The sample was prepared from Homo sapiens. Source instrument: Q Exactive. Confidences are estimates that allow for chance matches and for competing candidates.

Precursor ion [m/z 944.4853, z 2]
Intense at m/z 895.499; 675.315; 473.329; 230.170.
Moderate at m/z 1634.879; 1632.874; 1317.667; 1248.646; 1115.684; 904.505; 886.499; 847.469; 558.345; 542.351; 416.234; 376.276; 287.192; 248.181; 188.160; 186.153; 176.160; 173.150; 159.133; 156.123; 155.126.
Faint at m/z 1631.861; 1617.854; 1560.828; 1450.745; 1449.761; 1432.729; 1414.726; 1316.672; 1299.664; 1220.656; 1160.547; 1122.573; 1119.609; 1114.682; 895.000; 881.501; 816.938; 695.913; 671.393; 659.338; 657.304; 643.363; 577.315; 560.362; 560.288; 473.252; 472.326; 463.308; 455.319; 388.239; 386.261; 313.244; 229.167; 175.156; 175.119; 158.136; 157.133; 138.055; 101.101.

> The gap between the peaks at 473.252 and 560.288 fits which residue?
Gap 87.036: serine (S), residue mass 87.032.

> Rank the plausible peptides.
[+229.1629]-GEGSDSK[+229.1629]ES[+79.9663]PK[+229.1629], 99%

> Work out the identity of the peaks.
376.28 y1+ | 473.33 y2+ | 287.19 b1+ | 416.23 b2+ | 473.25 b3+ | 560.29 b4+ | 675.32 b5+ | 1119.61 b7+ | 1248.65 b8+ | 455.32 y2-H2O+ | 542.35 y3-H3PO4+ | 671.39 y4-H3PO4+ | 1115.68 y6-H3PO4+ | 558.35 y6-H3PO4++ | 657.30 b5-H2O+ | 1317.67 b9-H3PO4+ | 659.34 b9-H3PO4++ | 1414.73 b10-H3PO4+ | 388.24 a2+ | 1220.66 a8+ | 895.50 prec-H3PO4++ | 230.17 intact tag